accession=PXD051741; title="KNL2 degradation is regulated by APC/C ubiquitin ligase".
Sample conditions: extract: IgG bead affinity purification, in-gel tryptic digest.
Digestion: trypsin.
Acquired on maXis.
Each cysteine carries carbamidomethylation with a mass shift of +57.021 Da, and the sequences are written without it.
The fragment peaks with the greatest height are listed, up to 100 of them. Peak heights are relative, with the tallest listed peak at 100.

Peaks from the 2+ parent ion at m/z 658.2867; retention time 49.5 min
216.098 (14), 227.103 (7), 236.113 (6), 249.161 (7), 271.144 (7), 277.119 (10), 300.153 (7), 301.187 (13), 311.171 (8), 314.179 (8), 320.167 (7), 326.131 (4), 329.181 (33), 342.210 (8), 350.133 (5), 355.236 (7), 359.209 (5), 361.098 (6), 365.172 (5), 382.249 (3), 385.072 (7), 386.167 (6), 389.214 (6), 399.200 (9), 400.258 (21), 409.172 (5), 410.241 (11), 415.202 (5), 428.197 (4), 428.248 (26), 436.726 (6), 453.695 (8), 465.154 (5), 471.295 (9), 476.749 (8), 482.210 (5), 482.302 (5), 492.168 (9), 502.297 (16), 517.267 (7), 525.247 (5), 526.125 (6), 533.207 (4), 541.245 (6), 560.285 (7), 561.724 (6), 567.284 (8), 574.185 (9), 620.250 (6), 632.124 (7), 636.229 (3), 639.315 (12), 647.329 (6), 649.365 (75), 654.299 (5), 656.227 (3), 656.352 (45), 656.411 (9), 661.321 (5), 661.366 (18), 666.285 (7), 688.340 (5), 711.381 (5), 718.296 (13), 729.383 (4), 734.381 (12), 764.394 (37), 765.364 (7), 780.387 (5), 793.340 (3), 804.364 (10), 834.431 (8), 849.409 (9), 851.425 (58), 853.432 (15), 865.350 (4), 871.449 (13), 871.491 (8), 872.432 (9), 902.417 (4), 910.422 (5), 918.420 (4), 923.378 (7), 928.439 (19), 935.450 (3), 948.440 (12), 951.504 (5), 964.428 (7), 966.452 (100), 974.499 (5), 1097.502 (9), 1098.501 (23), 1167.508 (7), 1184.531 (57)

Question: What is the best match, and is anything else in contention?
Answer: MSMDSDFLVDR
Reliability: near certain, 99%
Other possibilities: none close

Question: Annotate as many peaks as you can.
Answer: 350.13 is int SDF, 389.21 is y3, 465.15 is b4, 502.30 is y4, 649.37 is y5, 764.39 is y6, 851.43 is y7, 948.44 is y8-H2O, 966.45 is y8, 1097.50 is y9, 1167.51 is y10-NH3, 1184.53 is y10

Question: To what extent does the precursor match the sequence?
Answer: The calculated m/z equals 658.2865; accordingly, the error equals +0.3 ppm.

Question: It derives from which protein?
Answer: Golgin candidate 4 (GC4, Q8VYU6), residues 563 to 573; the same sequence is also encoded elsewhere (other genes: 2).

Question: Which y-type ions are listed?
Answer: y3, y4, y5, y6, y7, y8, y9 and y10.